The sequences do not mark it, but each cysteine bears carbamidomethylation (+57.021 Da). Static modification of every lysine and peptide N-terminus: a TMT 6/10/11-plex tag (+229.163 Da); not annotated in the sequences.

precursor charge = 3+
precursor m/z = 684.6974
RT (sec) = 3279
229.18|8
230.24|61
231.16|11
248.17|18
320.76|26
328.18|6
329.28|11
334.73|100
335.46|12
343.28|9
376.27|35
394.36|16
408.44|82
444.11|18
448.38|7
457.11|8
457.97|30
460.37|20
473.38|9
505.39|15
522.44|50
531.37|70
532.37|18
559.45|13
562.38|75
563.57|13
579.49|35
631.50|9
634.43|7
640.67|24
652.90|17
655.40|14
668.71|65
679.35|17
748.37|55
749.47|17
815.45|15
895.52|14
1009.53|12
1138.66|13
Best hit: VMAHFVENFWGEK (high)
PTMs: only the fixed ones
Theoretical neutral mass: 2051.0704 Da
Share of listed intensity explained: 67%
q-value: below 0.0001
Protein match: F-BAR domain only protein 2 (Fcho2, Q3UQN2)
Residues: 2-14
Taxon: Mus musculus
Measured neutral mass: 2051.070 Da
Peak annotations: b_1 at 329.28; b_4++ at 334.73; y_1 at 376.27; b_5++ at 408.44; y_5++ at 448.38; b_6++ at 457.97; b_2 at 460.37; y_2 at 505.39; b_7++ at 522.44; b_3 at 531.37; b_3 13C at 532.37; y_3 at 562.38; y_3 13C at 563.57; b_8++ at 579.49; b_9++ at 652.90; y_4 at 748.37; y_4 13C at 749.47; b_5 at 815.45; y_5 at 895.52; y_6 at 1009.53; y_7 at 1138.66

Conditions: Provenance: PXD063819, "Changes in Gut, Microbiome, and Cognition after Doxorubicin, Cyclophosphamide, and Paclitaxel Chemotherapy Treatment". In terms of species, the sample is from Mus musculus. Digestion of the proteins employed trypsin. Acquired on Orbitrap Eclipse. Fragment masses are of low resolution, good to about 0.5 m/z.